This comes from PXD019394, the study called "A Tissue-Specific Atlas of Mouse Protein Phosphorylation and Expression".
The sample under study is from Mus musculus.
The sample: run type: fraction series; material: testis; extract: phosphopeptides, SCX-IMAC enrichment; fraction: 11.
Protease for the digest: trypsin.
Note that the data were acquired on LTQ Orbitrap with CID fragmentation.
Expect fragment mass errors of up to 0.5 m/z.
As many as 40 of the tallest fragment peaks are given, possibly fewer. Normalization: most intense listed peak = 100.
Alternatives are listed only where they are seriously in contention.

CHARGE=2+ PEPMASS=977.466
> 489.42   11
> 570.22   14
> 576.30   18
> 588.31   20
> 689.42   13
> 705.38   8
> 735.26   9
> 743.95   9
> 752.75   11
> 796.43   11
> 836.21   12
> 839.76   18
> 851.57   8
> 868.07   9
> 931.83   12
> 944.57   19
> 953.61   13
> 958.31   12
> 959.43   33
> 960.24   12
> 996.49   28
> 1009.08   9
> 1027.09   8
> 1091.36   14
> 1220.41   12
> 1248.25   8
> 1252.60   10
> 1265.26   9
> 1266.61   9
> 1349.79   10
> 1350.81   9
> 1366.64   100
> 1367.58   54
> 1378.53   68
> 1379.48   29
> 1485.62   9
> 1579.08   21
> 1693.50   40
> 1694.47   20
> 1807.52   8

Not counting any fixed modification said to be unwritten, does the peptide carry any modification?
Yes, the peptide bears carbamidomethylation on C7 and carbamidomethylation on C9.

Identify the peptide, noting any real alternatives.
YLSSHPC[Carbamidomethyl]IC[Carbamidomethyl]FISIDNK
Posterior probability: 0.99
Could also be: none close

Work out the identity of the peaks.
y4 at 489.42, b5-H2O at 570.22, y5 at 576.30, b5 at 588.31, y6 at 689.42, y12(2+) at 752.75, y7 at 836.21, y14(2+) at 839.76, b8 at 958.31, y8 at 996.49, y10-NH3 at 1252.60, y11 at 1366.64, y11 iso1 at 1367.58, b11 at 1378.53, b11 iso1 at 1379.48, y12-H2O at 1485.62, b14 at 1693.50, b14 iso1 at 1694.47, b15 at 1807.52

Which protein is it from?
Renalase (Rnls, A7RDN6), residues 214 to 229.